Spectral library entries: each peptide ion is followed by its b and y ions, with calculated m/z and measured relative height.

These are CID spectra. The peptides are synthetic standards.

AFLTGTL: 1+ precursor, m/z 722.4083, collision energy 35
219.113 2 b2+
233.150 2 y2+
290.171 1 y3+
332.197 7 b3+
391.219 23 y4+
433.245 26 b4+
490.266 31 b5+
504.303 36 y5+
591.314 100 b6+

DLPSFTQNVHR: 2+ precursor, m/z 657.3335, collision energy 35
312.178 2 y2+
411.246 1 y3+
451.236 1 y7++
494.752 1 y8++
525.289 3 y4+
543.278 100 y9++
599.820 16 y10++
754.395 6 y6+
901.464 3 y7+
988.496 3 y8+
1002.489 2 b9+
1085.549 4 y9+
1139.548 2 b10+

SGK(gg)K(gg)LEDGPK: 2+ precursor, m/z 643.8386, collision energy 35
244.166 7 y2+
273.132 1 y5++
301.187 100 y3+
329.674 3 y6++
387.199 51 b3+
416.214 36 y4+
493.749 1 b7++
522.259 3 b8++
545.257 49 y5+
571.812 77 y8++
600.323 36 y9++
629.337 38 b4+
658.341 66 y6+
742.421 34 b5+
871.463 27 b6+
900.479 70 y7+
986.490 88 b7+
1043.512 9 b8+
1140.564 2 b9+

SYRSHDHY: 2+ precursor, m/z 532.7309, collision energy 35
182.081 4 y1+
251.103 1 b2+
286.117 1 y4++
319.140 23 y2+
373.664 3 b6++
407.204 3 b3+
407.683 1 y6++
434.167 10 y3+
442.194 100 b7++
489.215 5 y7++
494.236 3 b4+
631.295 9 b5+
658.258 3 y5+
746.322 49 b6+
814.359 2 y6+
883.381 5 b7+

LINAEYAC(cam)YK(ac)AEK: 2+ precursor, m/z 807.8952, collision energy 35
276.155 3 y2+
341.218 8 b3+
347.193 13 y3+
412.255 8 b4+
456.218 1 y7++
517.298 16 y4+
541.298 18 b5+
602.271 2 y9++
634.803 2 b10++
680.361 20 y5+
694.811 33 y11++
704.361 22 b6+
751.353 4 y12++
775.398 25 b7+
840.392 59 y6+
911.429 78 y7+
935.429 8 b8+
1074.492 100 y8+
1098.492 7 b9+
1203.535 45 y9+
1268.598 21 b10+
1274.572 19 y10+
1339.635 8 b11+
1388.615 23 y11+
1468.678 14 b12+

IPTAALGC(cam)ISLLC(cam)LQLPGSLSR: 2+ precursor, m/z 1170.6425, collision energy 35
375.235 2 y3+
454.266 5 b5+
462.267 1 y4+
519.289 2 y5+
567.350 6 b6+
616.341 100 y6+
624.372 2 b7+
729.425 36 y7+
784.402 9 b8+
857.484 24 y8+
858.960 2 y15++
897.486 13 b9+
944.013 1 y17++
970.568 19 y9+
984.518 8 b10+
1097.602 16 b11+
1114.100 8 y21++
1130.599 52 y10+
1210.686 11 b12+
1243.683 36 y11+
1356.767 16 y12+
1370.717 6 b13+
1443.799 44 y13+
1483.801 8 b14+
1556.883 10 y14+
1611.860 23 b15+
1716.914 8 y15+
1724.944 44 b16+
1773.935 24 y16+
1887.019 6 y17+
1958.056 2 y18+

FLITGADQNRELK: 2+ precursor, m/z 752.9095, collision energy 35
260.197 10 y2+
261.160 20 b2+
374.244 7 b3+
389.239 3 y3+
394.225 1 y6++
451.738 1 y7++
475.292 8 b4+
487.257 2 y8++
515.767 10 y9++
532.313 3 b5+
545.341 6 y4+
558.793 6 b10++
566.291 63 y10++
603.350 5 b6+
622.833 100 y11++
659.383 14 y5+
679.375 18 y12++
679.857 2 b12++
718.377 23 b7+
787.442 70 y6+
846.436 1 b8+
902.469 29 y7+
960.479 2 b9+
973.506 19 y8+
1030.528 53 y9+
1116.580 8 b10+
1131.575 62 y10+
1244.659 18 y11+
1245.622 53 b11+
1358.706 29 b12+

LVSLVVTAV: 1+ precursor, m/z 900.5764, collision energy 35
413.276 3 b4+
512.344 7 b5+
601.392 1 y6+
611.413 11 b6+
688.424 2 y7+
712.460 18 b7+
783.497 100 b8+
787.492 12 y8+

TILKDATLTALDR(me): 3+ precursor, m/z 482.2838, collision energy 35
189.135 6 y1+
215.139 31 b2+
244.645 4 y4++
286.176 2 b5++
295.169 46 y5++
304.162 25 y2+
328.223 4 b3+
351.711 13 y6++
372.219 4 b7++
402.235 1 y7++
417.246 100 y3+
428.761 29 b8++
456.318 16 b4+
488.283 36 y4+
514.803 35 b10++
559.314 7 y10++
571.345 21 b5+
589.330 55 y5+
615.856 85 y11++
628.858 3 b12++
642.382 5 b6+
672.398 2 y12++
702.414 3 y6+
743.430 23 b7+
856.514 29 b8+
957.562 3 b9+
1028.599 3 b10+

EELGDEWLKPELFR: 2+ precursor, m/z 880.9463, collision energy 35
322.187 1 y2+
435.271 9 y3+
544.225 5 b5+
564.314 2 y4+
609.338 15 y9++
661.367 100 y5+
666.851 5 y10++
673.268 2 b6+
695.362 7 y11++
751.904 43 y12++
789.462 46 y6+
816.425 9 y13++
859.347 7 b7+
902.546 26 y7+
972.431 13 b8+
1088.625 22 y8+
1100.526 4 b9+
1217.668 13 y9+
1326.621 4 b11+
1332.695 2 y10+
1389.716 5 y11+
1439.705 1 b12+
1502.800 1 y12+
1586.774 2 b13+

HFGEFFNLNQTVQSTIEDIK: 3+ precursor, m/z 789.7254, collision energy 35
260.197 5 y2+
375.224 8 y3+
496.735 3 b8++
504.266 14 y4+
516.782 5 y9++
553.756 5 b9++
617.350 19 y5+
618.267 16 b5+
631.335 5 y11++
668.309 24 b11++
688.357 5 y12++
718.398 100 y6+
744.899 24 y13++
765.336 16 b6+
781.873 5 b13++
801.920 5 y14++
805.430 30 y7+
825.389 8 b14++
875.913 14 b15++
879.378 14 b7+
932.455 27 b16++
933.489 57 y8+
948.989 8 y16++
992.462 11 b8+
996.976 22 b17++
1013.510 5 y17++
1032.557 30 y9+
1042.021 5 y18++
1054.490 16 b18++
1106.505 11 b9+
1111.032 57 b19++
1115.555 3 y19++
1133.605 11 y10+
1234.564 5 b10+
1261.663 5 y11+
1335.612 22 b11+
1434.680 5 b12+

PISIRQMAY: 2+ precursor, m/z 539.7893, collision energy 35
182.081 10 y1+
211.144 18 b2+
253.118 10 y2+
284.184 1 b5++
298.176 6 b3+
348.214 4 b6++
384.159 13 y3+
411.260 11 b4+
413.734 12 b7++
449.252 63 b8++
491.263 2 y8++
512.217 7 y4+
567.361 6 b5+
668.318 10 y5+
695.420 6 b6+
781.403 8 y6+
826.460 18 b7+
868.435 100 y7+
897.497 21 b8+
981.519 5 y8+